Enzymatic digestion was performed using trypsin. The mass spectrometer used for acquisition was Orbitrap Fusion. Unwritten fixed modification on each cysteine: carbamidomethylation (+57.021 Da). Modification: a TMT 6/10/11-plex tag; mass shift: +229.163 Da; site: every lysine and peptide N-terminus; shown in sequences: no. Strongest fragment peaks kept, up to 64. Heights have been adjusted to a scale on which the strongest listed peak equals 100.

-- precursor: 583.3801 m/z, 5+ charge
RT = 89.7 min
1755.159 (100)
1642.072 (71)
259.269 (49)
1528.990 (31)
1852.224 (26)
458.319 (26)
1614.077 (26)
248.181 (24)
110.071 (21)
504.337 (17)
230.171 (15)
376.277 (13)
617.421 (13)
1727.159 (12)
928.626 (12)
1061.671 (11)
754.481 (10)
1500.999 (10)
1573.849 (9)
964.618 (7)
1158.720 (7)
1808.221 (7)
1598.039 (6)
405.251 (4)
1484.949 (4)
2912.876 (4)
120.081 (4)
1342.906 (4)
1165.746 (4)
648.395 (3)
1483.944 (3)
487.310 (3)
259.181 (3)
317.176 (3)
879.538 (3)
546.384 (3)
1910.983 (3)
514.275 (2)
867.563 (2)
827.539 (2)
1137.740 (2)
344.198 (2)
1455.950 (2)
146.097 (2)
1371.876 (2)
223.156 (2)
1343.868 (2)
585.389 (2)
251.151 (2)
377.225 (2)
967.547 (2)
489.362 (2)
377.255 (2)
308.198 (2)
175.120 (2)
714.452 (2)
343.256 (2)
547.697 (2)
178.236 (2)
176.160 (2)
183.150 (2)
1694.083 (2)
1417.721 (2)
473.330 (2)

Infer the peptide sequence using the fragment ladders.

Precursor: m/z 583.3801; charge: 5+; neutral mass: 2911.864 Da.

The y series is read from the C-terminus and starts from water plus a proton (19.018):
y1 376.277: +357.259 = K(+229.16)
y2 504.337: +128.060 = Q
y3 617.421: +113.084 = L/I
y4 754.481: +137.060 = H
y5 867.563: +113.082 = L/I
y6 964.618: +97.055 = P
y7 1061.671: +97.053 = P
y8 1158.720: +97.049 = P
The whole peptide (MH+) lies 1754.15 above the last y ion, matching a gap that this step does not resolve

The b series goes from the N-terminus, and its starting value is a proton (1.007):
b1 343.256: +342.249 = L/I with the terminal +229.16
b? 928.626: +585.370 = a gap that this step does not resolve
b? 1342.906: +414.280 = a gap that may be G + K(+229.16) (this step gives no order)
b? 1528.990: +186.084 = W
b? 1642.072: +113.082 = L/I
b? 1755.159: +113.087 = L/I
b? 1852.224: +97.065 = P

That gives L<585.370><414.280>WLLPPPLHLQK; these steps do not settle the rest. L stands for leucine or isoleucine, which have the same mass.

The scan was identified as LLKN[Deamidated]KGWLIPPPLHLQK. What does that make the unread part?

Gap 585.370 -> LK[TMT6plex]N[Deamidated] (585.369)
Gap 414.280 -> K[TMT6plex]G (414.279)
Whole peptide: calculated 2911.855 Da, measured 2911.864.

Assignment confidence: 98%
Assignments:
b9	1755.16
b8	1642.07
b7	1528.99
b10	1852.22
a8	1614.08
immonium H	110.07
y2	504.34
tag ion	230.17
y1	376.28
y3	617.42
a9	1727.16
b4	928.63
y7	1061.67
y4	754.48
a7	1501.00
y6	964.62
y8	1158.72
internal-IPPP	405.25
p	2912.88
b6	1342.91
y2-17	487.31
y5	867.56
internal-LH-28	223.16
internal-LH	251.15
internal-IPP	308.20
internal-KGWL	714.45
b1	343.26